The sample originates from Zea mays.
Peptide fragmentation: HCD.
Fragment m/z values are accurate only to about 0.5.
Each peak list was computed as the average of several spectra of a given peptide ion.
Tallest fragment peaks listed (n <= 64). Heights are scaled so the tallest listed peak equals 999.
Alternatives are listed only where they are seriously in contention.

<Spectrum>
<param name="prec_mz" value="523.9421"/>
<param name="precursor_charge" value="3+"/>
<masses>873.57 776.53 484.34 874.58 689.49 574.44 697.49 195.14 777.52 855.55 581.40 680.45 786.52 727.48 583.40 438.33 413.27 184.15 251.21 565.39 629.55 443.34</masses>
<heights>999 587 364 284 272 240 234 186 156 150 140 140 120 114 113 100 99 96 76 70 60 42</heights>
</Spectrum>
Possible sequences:
1. NPTGLDVPSDIADKK | fairly high, 90%
Formula: C67H112N18O25
Intensity explained: 74%
Bonds covered: 5 of 14
Matched peaks: {"184.15": "a2", "195.14": "b2-NH3", "443.34": "y4-H2O", "574.44": "y5", "581.40": "b6-NH3", "629.55": "y12++", "689.49": "y6", "697.49": "b7", "776.53": "y7", "777.52": "y7 isotope", "855.55": "y8-H2O", "873.57": "y8", "874.58": "y8 isotope"}